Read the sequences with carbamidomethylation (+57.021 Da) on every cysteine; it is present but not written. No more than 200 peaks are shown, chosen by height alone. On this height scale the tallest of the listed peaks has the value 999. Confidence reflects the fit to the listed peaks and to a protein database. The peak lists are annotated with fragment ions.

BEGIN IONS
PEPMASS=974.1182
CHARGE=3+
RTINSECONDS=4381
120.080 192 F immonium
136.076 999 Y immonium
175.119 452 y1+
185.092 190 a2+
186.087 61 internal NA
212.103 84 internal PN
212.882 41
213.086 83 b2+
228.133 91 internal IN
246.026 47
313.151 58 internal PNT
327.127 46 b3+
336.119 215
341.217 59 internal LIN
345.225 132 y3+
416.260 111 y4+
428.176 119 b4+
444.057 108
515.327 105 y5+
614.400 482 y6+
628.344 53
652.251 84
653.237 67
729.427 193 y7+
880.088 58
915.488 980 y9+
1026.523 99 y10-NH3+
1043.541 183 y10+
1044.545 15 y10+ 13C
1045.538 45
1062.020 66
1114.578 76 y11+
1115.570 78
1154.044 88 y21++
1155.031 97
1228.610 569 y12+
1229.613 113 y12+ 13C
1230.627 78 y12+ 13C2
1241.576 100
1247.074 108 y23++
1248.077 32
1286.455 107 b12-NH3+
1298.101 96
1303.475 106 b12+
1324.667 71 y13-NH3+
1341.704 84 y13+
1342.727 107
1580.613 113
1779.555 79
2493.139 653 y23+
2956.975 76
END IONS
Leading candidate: DPNTGENAFYGDYLINAQGEDVVAGIR and a sodium ion in place of a proton (+21.982 Da), position not fixed by the fragments - highly likely, 90%
Source protein: Pyruvate, phosphate dikinase (ppdK, A0A0B7GVS2)

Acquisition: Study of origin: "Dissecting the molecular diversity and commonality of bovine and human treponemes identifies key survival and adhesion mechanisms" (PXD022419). Experimental condition: material: cell pellet. Proteolysis: trypsin. The data come from Q Exactive.